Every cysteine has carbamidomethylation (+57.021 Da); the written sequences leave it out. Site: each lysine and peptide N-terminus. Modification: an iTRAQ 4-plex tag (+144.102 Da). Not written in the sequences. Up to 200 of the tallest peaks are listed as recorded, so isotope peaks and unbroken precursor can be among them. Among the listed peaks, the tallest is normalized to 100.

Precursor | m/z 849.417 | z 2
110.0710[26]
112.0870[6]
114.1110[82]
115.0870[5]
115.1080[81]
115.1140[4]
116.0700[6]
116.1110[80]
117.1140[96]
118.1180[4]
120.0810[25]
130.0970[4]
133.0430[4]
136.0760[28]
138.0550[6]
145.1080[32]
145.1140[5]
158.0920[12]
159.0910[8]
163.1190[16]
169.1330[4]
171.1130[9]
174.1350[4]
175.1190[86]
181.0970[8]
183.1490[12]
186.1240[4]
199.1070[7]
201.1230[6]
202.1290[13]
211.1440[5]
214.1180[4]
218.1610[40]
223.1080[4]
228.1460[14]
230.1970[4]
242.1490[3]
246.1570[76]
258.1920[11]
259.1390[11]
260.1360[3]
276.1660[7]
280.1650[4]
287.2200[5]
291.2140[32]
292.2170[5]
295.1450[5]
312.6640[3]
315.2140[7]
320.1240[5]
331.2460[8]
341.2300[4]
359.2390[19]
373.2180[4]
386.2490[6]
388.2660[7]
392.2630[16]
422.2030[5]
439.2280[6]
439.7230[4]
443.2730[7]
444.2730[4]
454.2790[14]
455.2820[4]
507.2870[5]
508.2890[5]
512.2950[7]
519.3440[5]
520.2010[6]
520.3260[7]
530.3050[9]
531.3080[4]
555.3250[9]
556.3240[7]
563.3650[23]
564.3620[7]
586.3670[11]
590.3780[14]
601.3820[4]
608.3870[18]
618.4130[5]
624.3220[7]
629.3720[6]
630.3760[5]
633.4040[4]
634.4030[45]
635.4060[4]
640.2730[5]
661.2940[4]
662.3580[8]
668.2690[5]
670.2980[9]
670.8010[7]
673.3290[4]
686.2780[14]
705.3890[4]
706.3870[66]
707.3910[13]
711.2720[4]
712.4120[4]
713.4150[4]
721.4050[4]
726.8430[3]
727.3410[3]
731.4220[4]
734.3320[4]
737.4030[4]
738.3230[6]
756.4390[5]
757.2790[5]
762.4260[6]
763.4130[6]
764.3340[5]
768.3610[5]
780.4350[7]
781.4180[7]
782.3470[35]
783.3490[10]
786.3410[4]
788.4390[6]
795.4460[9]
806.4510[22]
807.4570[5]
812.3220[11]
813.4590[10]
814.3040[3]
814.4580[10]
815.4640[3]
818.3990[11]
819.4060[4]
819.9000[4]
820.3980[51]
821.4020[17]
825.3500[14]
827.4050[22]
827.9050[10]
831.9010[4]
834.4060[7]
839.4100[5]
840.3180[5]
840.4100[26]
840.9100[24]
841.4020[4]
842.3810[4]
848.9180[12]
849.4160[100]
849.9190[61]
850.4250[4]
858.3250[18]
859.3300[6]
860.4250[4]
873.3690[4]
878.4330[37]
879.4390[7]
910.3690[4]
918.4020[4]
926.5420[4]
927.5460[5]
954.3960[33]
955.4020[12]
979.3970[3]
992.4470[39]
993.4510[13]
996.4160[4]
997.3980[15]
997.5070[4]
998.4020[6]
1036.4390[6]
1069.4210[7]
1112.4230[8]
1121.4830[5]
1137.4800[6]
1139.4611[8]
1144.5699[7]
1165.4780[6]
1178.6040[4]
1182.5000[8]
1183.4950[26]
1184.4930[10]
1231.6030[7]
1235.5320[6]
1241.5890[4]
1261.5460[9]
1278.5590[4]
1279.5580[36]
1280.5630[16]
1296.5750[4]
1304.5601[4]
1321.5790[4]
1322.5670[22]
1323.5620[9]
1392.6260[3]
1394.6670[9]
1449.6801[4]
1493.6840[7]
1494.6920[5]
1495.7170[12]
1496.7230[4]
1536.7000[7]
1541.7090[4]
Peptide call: TIPIDGDFFSYTR and a sodium ion in place of a proton (+21.982 Da), position not fixed by the fragments, highly likely, 90%
From protein: Aldehyde dehydrogenase, mitochondrial (Aldh2, P47738) | Protein positions: 162-174 | Protein's organism: Mus musculus | Precursor neutral mass: 1696.819 Da
Fragment ions: 112.0870 immonium R-NH3, 114.1110 reporter ion, 115.1080 reporter ion, 115.1140 reporter ion, 116.1110 reporter ion, 117.1140 reporter ion, 118.1180 reporter ion iso1, 120.0810 immonium F, 136.0760 immonium Y, 145.1080 intact tag, 158.0920 y1-NH3, 175.1190 y1, 218.1610 a1, 246.1570 b1, 259.1390 y2-NH3, 276.1660 y2, 320.1240 GDF internal, 331.2460 a2, 341.2300 b2-H2O, 359.2390 b2, 422.2030 y3-NH3, 439.2280 y3, 520.2010 PID(+21.98)GD internal, 661.2940 y11-H2O 2+, 670.2980 y11 2+, 670.8010 y11 2+ iso1, 673.3290 y5, 706.3870 b5, 707.3910 b5 iso1, 726.8430 y12 2+, 727.3410 y12 2+ iso1, 763.4130 b6, 820.3980 y6, 821.4020 y6 iso1, 840.4100 p-H2O 2+, 840.9100 p-H2O 2+ iso1, 849.4160 p 2+, 849.9190 p 2+ iso1, 850.4250 p 2+ iso2, 860.4250 b7-H2O, 878.4330 b7, 879.4390 b7 iso1, 918.4020 y7-NH3, 992.4470 y8, 993.4510 y8 iso1, 1112.4230 y9-NH3, 1241.5890 b10-H2O, 1321.5790 y11-H2O, 1322.5670 y11-NH3, 1323.5620 y11-NH3 iso1

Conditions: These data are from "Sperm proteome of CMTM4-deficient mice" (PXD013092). The sample comes from Mus musculus. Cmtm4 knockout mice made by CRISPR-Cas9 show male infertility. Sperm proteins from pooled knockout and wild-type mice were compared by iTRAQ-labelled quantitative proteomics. Conditions of this sample: material: sperm; itraq mix: Cmtm4 knockout and wild type. Protease used: trypsin. Measurements were performed with Q Exactive as the instrument.